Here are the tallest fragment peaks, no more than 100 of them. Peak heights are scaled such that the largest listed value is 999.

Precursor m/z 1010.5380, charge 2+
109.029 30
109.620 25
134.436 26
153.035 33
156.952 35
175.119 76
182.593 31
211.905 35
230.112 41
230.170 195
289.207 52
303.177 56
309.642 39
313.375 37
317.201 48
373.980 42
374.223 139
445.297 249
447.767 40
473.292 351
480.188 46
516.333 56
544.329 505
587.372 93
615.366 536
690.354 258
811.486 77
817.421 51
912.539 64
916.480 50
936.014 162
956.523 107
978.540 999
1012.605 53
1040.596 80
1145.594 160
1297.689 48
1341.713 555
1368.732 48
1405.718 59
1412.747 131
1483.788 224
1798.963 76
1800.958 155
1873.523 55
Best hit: (tmt)-SGVAAPVTQVTM(ox)QTTQR
ID confidence: firm, 99%
Modifications: a TMT 6/10/11-plex tag on the N-terminus and oxidation on M12
Calculated mass: 2019.0622 Da
Neutral mass: 2019.061 Da
Identified fragments:
y1: 175.119
y2: 303.177
y12: 1405.718
b1: 317.201
b2: 374.223
b3: 473.292
b4: 544.329
b5: 615.366
b7: 811.486
b8: 912.539
b9: 1040.596
y7-CH4SO: 817.421
y8-CH4SO: 916.480
y10-CH4SO: 1145.594
y12-CH4SO: 1341.713
y13-CH4SO: 1412.747
y14-CH4SO: 1483.788
a1: 289.207
a3: 445.297
a4: 516.333
a5: 587.372
a9: 1012.605
prec-CH4SO 2+: 978.540
tag ion: 230.170

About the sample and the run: The sample analysed here came from Canis lupus familiaris. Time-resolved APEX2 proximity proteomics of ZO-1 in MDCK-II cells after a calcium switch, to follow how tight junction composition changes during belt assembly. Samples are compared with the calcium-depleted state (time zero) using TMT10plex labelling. Recorded for this sample: strain: MDCK-II. Cleaved with trypsin. For these measurements the instrument was Orbitrap Fusion Lumos.